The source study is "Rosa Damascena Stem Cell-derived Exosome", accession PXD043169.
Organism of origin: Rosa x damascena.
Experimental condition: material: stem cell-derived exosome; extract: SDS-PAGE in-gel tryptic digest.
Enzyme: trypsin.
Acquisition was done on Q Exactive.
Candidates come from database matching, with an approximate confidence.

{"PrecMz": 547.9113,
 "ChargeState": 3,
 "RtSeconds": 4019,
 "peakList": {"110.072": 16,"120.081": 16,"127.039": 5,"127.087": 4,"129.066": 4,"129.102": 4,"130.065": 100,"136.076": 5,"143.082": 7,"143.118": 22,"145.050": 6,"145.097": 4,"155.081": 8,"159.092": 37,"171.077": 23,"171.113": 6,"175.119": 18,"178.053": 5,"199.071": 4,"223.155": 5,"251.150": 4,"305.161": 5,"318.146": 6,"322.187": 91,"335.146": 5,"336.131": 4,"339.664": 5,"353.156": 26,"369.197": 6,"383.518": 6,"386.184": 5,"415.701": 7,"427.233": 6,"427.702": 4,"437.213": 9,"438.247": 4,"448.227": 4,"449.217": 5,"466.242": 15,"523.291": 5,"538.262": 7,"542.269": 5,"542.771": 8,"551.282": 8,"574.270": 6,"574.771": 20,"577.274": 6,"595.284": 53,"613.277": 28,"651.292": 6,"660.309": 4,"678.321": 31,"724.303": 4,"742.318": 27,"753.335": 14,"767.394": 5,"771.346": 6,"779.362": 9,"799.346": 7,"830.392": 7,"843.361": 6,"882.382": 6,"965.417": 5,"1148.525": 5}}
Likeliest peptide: TNHIM[Oxidation]WTM[Oxidation]GTDFR (high, 99%)
Formula: C70H104N20O22S2; Precursor mass error: +2.8 ppm; Backbone bonds with an ion: 10 of 12; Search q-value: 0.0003; Measured neutral mass: 1640.712 Da; Order not fixed by the main ion series: T1-H3
Peak identities:
| m/z | ion |
|---|---|
| 110.072 | imm. H |
| 120.081 | imm. F |
| 159.092 | imm. W |
| 175.119 | y1 |
| 199.071 | b2-NH3 |
| 223.155 | internal HI-CO |
| 251.150 | internal HI |
| 305.161 | y2-NH3 |
| 322.187 | y2 |
| 335.146 | b3-H2O |
| 336.131 | b3-NH3 |
| 353.156 | b3 |
| 437.213 | y3 |
| 438.247 | a4 |
| 448.227 | b4-H2O |
| 449.217 | b4-NH3 |
| 466.242 | b4 |
| 538.262 | y4 |
| 577.274 | y5-H2O |
| 595.284 | y5 |
| 613.277 | b5 |
| 678.321 | y6-CH4SO |
| 724.303 | y6-H2O |
| 742.318 | y6 |
| 843.361 | y7 |